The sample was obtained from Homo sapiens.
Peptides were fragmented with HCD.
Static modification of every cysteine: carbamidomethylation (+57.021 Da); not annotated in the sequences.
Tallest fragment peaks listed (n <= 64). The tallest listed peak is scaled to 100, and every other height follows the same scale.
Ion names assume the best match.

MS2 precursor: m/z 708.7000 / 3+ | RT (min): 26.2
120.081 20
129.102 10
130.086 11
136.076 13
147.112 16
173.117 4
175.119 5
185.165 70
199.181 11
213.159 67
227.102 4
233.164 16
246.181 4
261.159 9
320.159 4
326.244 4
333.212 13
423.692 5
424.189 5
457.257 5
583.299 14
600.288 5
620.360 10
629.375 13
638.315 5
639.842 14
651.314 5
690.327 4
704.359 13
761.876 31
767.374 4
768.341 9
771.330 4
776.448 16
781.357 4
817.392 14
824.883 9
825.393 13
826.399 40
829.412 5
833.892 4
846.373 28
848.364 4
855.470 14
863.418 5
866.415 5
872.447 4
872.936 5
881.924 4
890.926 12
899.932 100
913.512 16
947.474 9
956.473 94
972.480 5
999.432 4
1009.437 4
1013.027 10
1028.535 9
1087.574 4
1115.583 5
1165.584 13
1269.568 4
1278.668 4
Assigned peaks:
imm. F: 120.08
y1-H2O: 129.10
y1-NH3: 130.09
y1: 147.11
a2: 185.17
b2: 213.16
int(LF-CO): 233.16
y2: 246.18
int(LF): 261.16
b3: 326.24
y3: 333.21
y9^2+: 457.26
y11^2+: 583.30
y16^3+: 600.29
y6: 620.36
y12^2+: 639.84
y13^2+: 704.36
y14^2+: 761.88
y8: 776.45
y15-H2O^2+: 817.39
y15^2+: 826.40
y16-H2O^2+: 890.93
y16^2+: 899.93
y9: 913.51
y17-H2O^2+: 947.47
y17^2+: 956.47
y10: 1028.54
y11: 1165.58
y12: 1278.67
Possible peptides:
1) VLLFEDELHDHGVSSLSVK: 99%
Modified residues: none | Elemental formula: C95H150N24O31 | Calculated monoisotopic mass: 2123.0899 Da | Intensity explained: 74% | Backbone bonds with an ion: 14 of 18 | Protein match: TIP41-like protein (TIPRL, O75663) | Position in protein: 153-171 | Neutral mass: 2123.078 Da | Residues the ladder does not order: V1-L2, G12-V13, S14-L16